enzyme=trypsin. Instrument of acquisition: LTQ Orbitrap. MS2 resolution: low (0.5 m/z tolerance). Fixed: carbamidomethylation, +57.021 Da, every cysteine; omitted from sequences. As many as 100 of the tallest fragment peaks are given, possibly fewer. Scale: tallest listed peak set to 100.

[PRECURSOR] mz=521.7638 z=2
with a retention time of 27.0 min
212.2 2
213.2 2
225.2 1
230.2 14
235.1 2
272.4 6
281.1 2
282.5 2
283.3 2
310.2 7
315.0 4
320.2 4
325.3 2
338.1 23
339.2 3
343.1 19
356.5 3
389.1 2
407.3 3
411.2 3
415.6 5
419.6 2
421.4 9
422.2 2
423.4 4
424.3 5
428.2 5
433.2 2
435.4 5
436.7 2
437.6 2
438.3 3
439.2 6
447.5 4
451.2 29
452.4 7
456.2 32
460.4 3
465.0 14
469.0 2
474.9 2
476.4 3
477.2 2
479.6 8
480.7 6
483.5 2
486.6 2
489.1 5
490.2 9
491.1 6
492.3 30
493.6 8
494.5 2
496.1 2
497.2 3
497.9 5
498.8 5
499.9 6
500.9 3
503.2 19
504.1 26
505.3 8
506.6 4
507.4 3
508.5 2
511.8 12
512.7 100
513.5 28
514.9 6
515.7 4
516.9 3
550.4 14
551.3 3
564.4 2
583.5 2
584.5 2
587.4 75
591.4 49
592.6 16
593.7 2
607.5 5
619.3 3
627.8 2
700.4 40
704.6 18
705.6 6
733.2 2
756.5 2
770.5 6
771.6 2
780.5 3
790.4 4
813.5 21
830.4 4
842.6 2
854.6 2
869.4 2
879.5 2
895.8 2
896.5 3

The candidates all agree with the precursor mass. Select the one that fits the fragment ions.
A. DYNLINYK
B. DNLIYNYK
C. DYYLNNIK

Answer: B

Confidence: 99%
What each peak is:
310.2 y2
424.3 y3
587.4 y4
700.4 y5
813.5 y6
230.2 b2
343.1 b3
456.2 b4
619.3 b5
896.5 b7
213.2 b2-NH3
438.3 b4-H2O
439.2 b4-NH3
512.7 precursor-H2O 2+